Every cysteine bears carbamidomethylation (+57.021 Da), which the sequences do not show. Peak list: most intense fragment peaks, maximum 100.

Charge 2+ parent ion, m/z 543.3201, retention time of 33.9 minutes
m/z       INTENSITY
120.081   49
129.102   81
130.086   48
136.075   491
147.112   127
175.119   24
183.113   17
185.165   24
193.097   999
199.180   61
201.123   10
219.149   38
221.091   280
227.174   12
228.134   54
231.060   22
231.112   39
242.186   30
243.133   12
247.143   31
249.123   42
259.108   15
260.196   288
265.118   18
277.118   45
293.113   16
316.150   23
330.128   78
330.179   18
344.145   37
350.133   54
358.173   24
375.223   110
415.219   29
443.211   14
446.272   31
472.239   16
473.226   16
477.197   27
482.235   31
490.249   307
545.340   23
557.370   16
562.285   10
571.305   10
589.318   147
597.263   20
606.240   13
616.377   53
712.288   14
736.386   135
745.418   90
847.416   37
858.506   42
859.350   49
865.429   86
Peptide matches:
1. GAVIEAVGTIR - low
2. GAVLEAVGTIR - low
Leucine and isoleucine cannot be told apart here.
Observed mass: 1084.626 Da
Peak labels for the first candidate:
  175.119 y1
  228.134 b3
  446.272 y4
  545.340 y5
  616.377 y6
  745.418 y7
  858.506 y8

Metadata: Proteolysis: trypsin. Instrument and fragmentation method: Q Exactive, HCD.